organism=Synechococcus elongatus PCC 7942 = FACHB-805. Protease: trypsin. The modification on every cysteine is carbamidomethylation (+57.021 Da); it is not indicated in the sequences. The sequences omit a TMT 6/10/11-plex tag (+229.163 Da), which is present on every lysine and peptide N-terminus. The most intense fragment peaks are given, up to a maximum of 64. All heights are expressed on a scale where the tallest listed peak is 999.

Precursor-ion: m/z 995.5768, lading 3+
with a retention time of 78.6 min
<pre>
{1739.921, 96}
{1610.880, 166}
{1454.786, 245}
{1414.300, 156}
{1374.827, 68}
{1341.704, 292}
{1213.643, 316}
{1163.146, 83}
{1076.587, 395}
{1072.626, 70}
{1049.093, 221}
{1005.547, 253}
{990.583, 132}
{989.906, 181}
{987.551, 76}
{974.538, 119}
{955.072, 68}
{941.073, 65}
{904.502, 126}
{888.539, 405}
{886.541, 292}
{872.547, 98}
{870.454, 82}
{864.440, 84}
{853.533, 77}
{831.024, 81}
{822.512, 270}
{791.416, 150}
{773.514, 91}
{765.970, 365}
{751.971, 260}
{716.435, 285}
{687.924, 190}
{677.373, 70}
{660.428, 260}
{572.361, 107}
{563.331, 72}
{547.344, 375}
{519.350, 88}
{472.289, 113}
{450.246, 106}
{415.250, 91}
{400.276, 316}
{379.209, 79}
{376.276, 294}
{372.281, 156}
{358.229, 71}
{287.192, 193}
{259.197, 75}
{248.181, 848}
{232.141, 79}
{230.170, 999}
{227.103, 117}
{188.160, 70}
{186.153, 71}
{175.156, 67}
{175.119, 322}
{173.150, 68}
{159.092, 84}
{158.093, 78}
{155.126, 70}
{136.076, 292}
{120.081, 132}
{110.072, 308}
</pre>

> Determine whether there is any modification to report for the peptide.
No reportable modification.

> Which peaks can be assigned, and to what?
175.12: y1 +R
232.14: y2 +G
379.21: y3 +F
450.25: y4 +A
563.33: y5 +L
677.37: y6 +N
791.42: y7 +N
904.50: y8 +I
1005.55: y9 +T
1076.59: y10 +A
1213.64: y11 +H
1341.70: y12 +Q
1454.79: y13 +I
1610.88: y15 +GV
1739.92: y16 +E
1049.09: y17 2+ +K
1163.15: y19 2+ +ID
287.19: b1 +G
400.28: b2 +L
547.34: b3 +F
660.43: b4 +I
773.51: b5 +I
888.54: b6 +D
687.92: b8 2+ +KE
716.44: b9 2+ +G
765.97: b10 2+ +V
822.51: b11 2+ +I
886.54: b12 2+ +Q
955.07: b13 2+ +H
990.58: b14 2+ +A
158.09: y1-NH3
259.20: a1
372.28: a2
519.35: a3
989.91: p-NH3 3+
110.07: immonium H
120.08: immonium F
230.17: tag ion

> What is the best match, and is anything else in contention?
GLFIIDKEGVIQHATINNLAFGR
Chance of being right: 0.99
Other contenders: none in contention

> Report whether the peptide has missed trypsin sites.
Yes: after K7 (1 in all).

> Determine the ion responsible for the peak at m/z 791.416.
The peak at m/z 791.416 is the ion y7, which here means the last 7 residues (NNLAFGR), charge 1+.